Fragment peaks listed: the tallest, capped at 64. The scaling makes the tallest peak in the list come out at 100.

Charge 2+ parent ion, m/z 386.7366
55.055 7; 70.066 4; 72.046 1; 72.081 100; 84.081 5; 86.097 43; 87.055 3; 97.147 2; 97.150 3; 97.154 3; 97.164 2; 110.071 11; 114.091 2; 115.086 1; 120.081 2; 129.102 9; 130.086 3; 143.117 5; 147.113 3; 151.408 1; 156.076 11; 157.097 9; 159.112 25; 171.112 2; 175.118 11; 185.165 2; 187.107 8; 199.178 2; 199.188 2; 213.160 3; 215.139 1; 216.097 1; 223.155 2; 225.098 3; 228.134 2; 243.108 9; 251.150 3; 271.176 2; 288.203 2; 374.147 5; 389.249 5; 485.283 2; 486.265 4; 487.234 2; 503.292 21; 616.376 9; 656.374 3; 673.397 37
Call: VGLNTLR - 99%
PTMs: none; Elemental formula: C33H61N11O10; Theoretical neutral mass: 771.4603 Da; Backbone bonds with an ion: 6 of 6; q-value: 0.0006; Precursor neutral mass: 771.459 Da
Assignments: 72.08 is imm(V) | 86.10 is imm(L/I) | 87.06 is imm(N) | 129.10 is a2 | 143.12 is internal GL-CO | 157.10 is b2 | 171.11 is internal GL | 175.12 is y1 | 215.14 is internal TL | 216.10 is internal NT | 228.13 is internal LN | 271.18 is y2-NH3 | 288.20 is y2 | 389.25 is y3 | 485.28 is y4-H2O | 486.27 is y4-NH3 | 503.29 is y4 | 616.38 is y5 | 656.37 is y6-NH3 | 673.40 is y6

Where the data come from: The biological material was derived from Bos taurus. The study asks how infection with the parasite Theileria annulata changes the protein cargo of extracellular vesicles released by host cells. EV were isolated from a bovine lymphosarcoma cell line (BL20) and the same line infected in vitro with T. annulata (TBL20), with six biological replicates each, and compared by label-free proteomics. Recorded for this sample: strain: TBL20 (BL20 infected with Theileria annulata Hissar); material: extracellular vesicles from culture supernatant; treatment: Theileria annulata infection; time: 12 hours conditioning; medium: RPMI with 20% EV-depleted fetal calf serum; extract: ultracentrifugation EV pellet, tryptic digest. Proteolytic enzyme: trypsin. Data acquired on Q Exactive.